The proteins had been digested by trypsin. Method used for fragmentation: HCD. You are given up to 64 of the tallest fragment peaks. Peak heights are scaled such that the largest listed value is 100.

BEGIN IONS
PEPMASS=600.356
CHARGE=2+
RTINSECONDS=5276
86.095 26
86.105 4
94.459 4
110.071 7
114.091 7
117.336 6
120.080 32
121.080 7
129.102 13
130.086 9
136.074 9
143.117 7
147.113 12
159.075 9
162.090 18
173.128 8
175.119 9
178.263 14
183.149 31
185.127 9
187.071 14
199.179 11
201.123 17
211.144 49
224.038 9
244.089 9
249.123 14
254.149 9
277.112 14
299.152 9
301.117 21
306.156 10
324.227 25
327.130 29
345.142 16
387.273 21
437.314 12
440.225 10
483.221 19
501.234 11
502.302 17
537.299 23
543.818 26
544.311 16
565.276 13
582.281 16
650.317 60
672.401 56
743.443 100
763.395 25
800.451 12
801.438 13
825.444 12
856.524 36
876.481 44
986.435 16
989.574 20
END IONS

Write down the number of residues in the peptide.
10 residues.

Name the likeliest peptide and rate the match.
IPIIIPENYK 0.99

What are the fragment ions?
86.095 is imm L/I, 129.102 is y1-H2O, 130.086 is y1-NH3, 136.074 is imm Y, 147.113 is y1, 183.149 is a2, 211.144 is b2, 324.227 is b3, 437.314 is b4, 543.818 is y9 2+, 650.317 is y5, 763.395 is y6, 876.481 is y7, 989.574 is y8

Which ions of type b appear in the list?
b2, b3 and b4.